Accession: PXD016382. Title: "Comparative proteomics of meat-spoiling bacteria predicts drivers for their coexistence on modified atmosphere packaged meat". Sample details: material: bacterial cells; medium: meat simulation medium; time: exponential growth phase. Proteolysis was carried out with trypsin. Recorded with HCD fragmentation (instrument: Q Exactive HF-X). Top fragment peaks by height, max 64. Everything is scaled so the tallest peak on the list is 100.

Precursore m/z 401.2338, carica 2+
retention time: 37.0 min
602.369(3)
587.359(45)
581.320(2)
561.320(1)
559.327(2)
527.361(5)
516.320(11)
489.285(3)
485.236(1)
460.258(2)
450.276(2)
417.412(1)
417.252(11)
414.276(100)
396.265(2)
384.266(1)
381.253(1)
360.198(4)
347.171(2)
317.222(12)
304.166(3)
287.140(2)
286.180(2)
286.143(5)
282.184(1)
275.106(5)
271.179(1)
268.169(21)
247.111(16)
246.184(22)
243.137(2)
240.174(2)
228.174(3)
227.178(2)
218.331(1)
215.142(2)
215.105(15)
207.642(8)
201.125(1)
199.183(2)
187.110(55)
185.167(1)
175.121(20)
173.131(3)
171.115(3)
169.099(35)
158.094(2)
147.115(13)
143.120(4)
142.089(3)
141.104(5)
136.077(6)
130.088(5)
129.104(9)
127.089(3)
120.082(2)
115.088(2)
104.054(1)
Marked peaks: [(175.121, "y1 +R"), (304.166, "y2 +E"), (417.252, "y3 +L"), (516.320, "y4 +V"), (587.359, "y5 +A"), (215.105, "b2 +DV"), (286.143, "b3 +A"), (158.094, "y1-NH3"), (287.140, "y2-NH3"), (187.110, "a2")]
Possible peptides:
1) DVAVLER, probable, 95%
Modified residues: none; Calculated mass: 800.4392 Da; Precursor mass error: +17.2 ppm; Matched intensity: 34%; Bond coverage: 5 of 6; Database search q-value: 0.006; Residues whose order the peaks leave open: D1-V2